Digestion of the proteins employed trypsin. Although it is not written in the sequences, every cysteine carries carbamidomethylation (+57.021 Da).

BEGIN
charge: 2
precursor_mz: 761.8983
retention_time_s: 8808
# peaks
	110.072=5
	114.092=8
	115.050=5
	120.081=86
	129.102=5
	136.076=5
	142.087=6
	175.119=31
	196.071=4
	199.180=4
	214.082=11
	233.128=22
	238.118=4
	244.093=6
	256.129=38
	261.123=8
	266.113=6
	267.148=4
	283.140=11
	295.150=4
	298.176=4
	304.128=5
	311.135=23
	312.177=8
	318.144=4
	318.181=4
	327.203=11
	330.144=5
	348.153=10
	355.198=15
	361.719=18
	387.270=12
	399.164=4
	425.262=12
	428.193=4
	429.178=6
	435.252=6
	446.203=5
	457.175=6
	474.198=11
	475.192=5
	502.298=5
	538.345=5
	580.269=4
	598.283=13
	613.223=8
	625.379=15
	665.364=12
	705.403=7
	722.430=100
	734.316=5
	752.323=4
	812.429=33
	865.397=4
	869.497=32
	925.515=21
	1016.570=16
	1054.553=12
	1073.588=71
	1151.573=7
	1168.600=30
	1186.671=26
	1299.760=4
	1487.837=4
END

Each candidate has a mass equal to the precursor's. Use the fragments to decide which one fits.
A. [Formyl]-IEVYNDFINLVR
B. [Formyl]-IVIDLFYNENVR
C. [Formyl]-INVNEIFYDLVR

Best fit: C

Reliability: 85%
Fragment assignments: 114.092 is a1, 120.081 is immonium F, 136.076 is immonium Y, 142.087 is b1, 175.119 is y1, 238.118 is b2-H2O, 256.129 is b2, 327.203 is a3, 355.198 is b3, 387.270 is y3, 502.298 is y4, 580.269 is b5-H2O, 598.283 is b5, 665.364 is y5, 812.429 is y6, 925.515 is y7, 1054.553 is y8, 1151.573 is y9-NH3, 1168.600 is y9